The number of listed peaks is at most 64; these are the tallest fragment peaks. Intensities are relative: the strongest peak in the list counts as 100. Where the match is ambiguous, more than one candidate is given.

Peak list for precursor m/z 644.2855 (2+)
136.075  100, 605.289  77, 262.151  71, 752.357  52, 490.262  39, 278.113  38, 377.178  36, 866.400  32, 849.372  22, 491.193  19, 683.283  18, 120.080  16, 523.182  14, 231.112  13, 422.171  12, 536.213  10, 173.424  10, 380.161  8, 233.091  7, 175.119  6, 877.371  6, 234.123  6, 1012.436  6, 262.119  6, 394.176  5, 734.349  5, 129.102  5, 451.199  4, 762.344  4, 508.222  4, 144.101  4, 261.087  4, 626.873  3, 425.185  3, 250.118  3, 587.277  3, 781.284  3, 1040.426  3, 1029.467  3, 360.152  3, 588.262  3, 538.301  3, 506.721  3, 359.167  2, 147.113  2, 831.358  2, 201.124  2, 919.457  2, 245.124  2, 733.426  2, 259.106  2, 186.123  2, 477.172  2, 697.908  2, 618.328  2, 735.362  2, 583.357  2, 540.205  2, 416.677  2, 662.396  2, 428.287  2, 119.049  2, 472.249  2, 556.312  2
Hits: {"(pyro)-QFYNFDIDSR": 0.99}
Modified residues: cyclisation to pyroglutamate on the N-terminus | Chemical formula: C59H78N14O19 | Precursor error: -0.2 ppm | Matched intensity: 83% | Bonds covered: 8 of 9 | Neutral mass: 1286.556 Da | Residues whose order the peaks leave open: Q1-F2
Peak annotations: [(136.08, "immonium Y"), (605.29, "y5"), (262.15, "y2"), (752.36, "y6"), (490.26, "y4"), (278.11, "internal YN"), (377.18, "y3"), (866.40, "y7"), (849.37, "y7-NH3"), (683.28, "b5"), (120.08, "immonium F"), (231.11, "a2"), (422.17, "b3"), (536.21, "b4"), (175.12, "y1"), (234.12, "internal NF-CO"), (1012.44, "y8-NH3"), (262.12, "internal NF"), (394.18, "a3"), (734.35, "y6-H2O"), (508.22, "a4"), (425.19, "internal FYN"), (250.12, "internal YN-CO"), (587.28, "y5-H2O"), (781.28, "b6-NH3"), (1029.47, "y8"), (360.15, "y3-NH3"), (588.26, "y5-NH3"), (506.72, "y8-NH3++"), (359.17, "y3-H2O"), (245.12, "y2-NH3"), (259.11, "b2"), (540.21, "internal YNFD"), (472.25, "y4-H2O")]

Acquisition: Sample conditions: material: cell lysate; treatment: vehicle (DMSO); time: 4 h. The proteins had been digested by trypsin. MS/MS acquired on Orbitrap Fusion.